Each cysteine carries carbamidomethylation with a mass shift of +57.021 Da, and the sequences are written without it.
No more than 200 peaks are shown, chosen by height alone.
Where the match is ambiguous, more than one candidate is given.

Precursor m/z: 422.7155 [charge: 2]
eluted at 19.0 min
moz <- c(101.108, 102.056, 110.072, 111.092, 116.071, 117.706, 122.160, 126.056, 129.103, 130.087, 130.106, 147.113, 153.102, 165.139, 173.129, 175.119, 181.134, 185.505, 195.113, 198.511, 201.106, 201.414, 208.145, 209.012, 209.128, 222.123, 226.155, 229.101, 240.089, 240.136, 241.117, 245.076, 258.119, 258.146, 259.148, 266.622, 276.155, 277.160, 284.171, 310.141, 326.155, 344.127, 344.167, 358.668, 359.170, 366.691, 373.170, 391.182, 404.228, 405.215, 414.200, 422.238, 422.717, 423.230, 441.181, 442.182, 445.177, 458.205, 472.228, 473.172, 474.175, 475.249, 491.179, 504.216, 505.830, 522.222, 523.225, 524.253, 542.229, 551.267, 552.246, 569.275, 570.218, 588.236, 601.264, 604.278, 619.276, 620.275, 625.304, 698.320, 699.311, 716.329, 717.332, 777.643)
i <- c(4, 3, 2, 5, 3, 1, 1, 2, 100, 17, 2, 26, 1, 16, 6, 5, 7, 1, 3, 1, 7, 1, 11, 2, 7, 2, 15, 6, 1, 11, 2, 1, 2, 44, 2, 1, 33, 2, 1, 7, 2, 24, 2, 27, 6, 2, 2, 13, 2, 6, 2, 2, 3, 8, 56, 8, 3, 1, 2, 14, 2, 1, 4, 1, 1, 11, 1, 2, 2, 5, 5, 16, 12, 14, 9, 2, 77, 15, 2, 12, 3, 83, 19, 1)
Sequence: KPPMDEK, 99%
Calculated monoisotopic mass: 843.4160 Da | Share of listed intensity explained: 83% | Neutral mass: 843.416 Da | Order not shown by the fragments: none
Fragment matches: 129.103 (y1-H2O+), 716.329 (y6+), 619.276 (y5+), 441.181 (internal PPMD), 258.146 (y2-H2O+), 276.155 (y2+), 358.668 (y6++), 147.113 (y1+), 344.127 (internal PMD), 717.332 (y6+ M+1), 130.087 (y1-NH3+), 569.275 (b5+), 226.155 (b2+), 620.275 (y5+ M+1), 473.172 (internal PMDE), 391.182 (y3+), 698.320 (b6+), 208.145 (b2-H2O+), 522.222 (y4+), 601.264 (y5-H2O+), 442.182 (internal PPMD M+1), 310.141 (y5++), 209.128 (b2-NH3+), 201.106 (internal PM-CO), 229.101 (internal PM), 359.170 (y6++ M+1), 551.267 (b5-H2O+), 552.246 (b5-NH3+), 101.108 (a1+), 102.056 (Imm-E), 195.113 (internal PP), 422.717 (precursor++), 326.155 (internal PPM), 373.170 (y3-H2O+), 259.148 (y2-H2O+ M+1), 130.106 (y1-H2O+ M+1), 277.160 (y2+ M+1), 474.175 (internal PMDE M+1), 414.200 (precursor-NH3++), 245.076 (internal DE), 504.216 (y4-H2O+), 523.225 (y4+ M+1)

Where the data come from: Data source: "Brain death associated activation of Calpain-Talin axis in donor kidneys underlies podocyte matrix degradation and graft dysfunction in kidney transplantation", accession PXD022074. The sample derives from Homo sapiens. Conditions of this sample: run type: fraction series; material: kidney cortex biopsy, pooled; fraction: gel slice 18. The protein sample was treated with trypsin for digestion. The spectra were recorded on Q Exactive HF.